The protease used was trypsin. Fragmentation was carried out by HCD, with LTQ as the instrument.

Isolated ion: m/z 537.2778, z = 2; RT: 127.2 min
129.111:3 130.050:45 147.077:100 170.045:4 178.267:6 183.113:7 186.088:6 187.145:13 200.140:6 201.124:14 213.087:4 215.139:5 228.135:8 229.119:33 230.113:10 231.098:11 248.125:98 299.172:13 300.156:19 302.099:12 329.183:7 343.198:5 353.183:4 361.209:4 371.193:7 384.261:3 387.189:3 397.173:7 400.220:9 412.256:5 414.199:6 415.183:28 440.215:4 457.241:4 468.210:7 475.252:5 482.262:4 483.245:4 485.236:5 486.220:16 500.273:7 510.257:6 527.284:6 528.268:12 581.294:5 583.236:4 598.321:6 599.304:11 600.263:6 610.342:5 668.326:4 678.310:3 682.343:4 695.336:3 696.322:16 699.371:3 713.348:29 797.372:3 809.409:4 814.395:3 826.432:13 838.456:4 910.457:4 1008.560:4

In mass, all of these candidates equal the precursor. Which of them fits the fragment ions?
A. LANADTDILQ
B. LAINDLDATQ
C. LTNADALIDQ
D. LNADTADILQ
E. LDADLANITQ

E, i.e. LDADLANITQ. Match counts for b and y ions: 4 for A, 5 for B, 5 for C, 5 for D and 11 for E.

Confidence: 0.99
Explained peaks: 130.050 y1-NH3, 147.077 y1, 186.088 int(AN), 187.145 int(IT-CO), 200.140 int(NI-CO), 201.124 a2, 215.139 int(IT), 228.135 int(NI), 229.119 b2, 230.113 y2-H2O, 231.098 y2-NH3, 248.125 y2, 299.172 int(LAN), 300.156 b3, 302.099 int(DAD), 329.183 int(NIT), 343.198 y3-H2O, 361.209 y3, 371.193 int(ADLA), 387.189 a4, 397.173 b4-H2O, 400.220 int(ANIT), 412.256 int(LANI), 414.199 int(DLAN), 415.183 b4, 457.241 y4-H2O, 475.252 y4, 500.273 a5, 510.257 b5-H2O, 528.268 b5, 581.294 b6-H2O, 599.304 b6, 695.336 b7-H2O, 696.322 b7-NH3, 713.348 b7, 809.409 b8-NH3, 826.432 b8, 910.457 b9-NH3